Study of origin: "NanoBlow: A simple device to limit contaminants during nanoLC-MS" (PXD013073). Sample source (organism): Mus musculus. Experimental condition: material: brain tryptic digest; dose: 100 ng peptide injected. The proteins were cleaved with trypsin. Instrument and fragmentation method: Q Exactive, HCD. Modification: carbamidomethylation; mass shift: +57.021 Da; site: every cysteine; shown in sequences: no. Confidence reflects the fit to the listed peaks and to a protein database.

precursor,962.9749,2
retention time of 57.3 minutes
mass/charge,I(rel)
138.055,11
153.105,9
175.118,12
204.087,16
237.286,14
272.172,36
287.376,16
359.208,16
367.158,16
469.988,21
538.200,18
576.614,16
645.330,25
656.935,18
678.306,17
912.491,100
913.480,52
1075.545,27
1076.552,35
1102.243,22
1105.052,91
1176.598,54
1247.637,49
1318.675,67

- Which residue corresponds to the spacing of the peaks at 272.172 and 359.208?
  The match is serine (S): gap 87.036, residue mass 87.032.

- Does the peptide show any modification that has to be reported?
  No, nothing to report.

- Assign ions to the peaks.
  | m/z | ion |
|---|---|
| 175.118 | y1 |
| 272.172 | y2 |
| 359.208 | y3 |
| 645.330 | y6 |
| 678.306 | b7 |
| 912.491 | y9 |
| 1075.545 | y10 |
| 1076.552 | y10 13C |
| 1176.598 | y11 |
| 1247.637 | y12 |
| 1318.675 | y13 |

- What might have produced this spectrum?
  1. GSEGYLAATYPAVGQTSPR | firm, 99%

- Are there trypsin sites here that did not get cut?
  No site was missed.

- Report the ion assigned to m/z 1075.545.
  At m/z 1075.545 the ion is y10, which denotes the last 10 residues (YPAVGQTSPR), charge 1+.